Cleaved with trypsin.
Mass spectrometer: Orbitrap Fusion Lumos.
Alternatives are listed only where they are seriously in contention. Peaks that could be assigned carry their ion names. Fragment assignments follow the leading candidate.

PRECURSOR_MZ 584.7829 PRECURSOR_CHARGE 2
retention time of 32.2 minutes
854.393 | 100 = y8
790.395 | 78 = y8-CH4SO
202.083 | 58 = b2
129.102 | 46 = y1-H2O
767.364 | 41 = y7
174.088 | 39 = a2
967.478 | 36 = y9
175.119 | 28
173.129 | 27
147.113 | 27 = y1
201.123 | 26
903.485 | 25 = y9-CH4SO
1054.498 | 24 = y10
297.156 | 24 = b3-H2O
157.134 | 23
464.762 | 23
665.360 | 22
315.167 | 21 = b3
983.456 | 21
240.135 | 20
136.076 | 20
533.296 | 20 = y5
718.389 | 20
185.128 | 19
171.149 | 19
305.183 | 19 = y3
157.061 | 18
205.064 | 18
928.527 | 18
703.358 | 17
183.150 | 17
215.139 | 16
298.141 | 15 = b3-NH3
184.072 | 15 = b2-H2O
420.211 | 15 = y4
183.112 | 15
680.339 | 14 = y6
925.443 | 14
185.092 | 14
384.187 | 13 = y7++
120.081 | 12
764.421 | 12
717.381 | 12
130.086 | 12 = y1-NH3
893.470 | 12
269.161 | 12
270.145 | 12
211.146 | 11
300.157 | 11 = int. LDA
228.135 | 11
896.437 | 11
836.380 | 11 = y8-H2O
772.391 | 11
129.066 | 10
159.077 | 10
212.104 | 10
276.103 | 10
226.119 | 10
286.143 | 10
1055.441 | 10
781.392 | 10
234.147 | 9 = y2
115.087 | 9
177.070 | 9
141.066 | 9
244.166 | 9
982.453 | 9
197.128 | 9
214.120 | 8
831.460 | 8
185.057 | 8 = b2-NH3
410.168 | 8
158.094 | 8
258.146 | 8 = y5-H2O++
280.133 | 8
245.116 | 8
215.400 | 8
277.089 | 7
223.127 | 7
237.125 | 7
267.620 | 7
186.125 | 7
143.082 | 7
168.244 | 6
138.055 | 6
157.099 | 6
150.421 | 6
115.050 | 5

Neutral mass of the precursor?
Result 1167.551 Da; calc: (m/z − 1.00728) × 2.

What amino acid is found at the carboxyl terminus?
K, that is, lysine.

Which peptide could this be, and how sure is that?
#1 NSLSSM[Oxidation]LDASK 99%

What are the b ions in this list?
b2 and b3.

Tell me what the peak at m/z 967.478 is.
m/z 967.478 is due to y9, that is, the last 9 residues (LSSMLDASK), charge 1+.

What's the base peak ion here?
That's y8 at m/z 854.393, in other words the last 8 residues (SSMLDASK), charge 1+.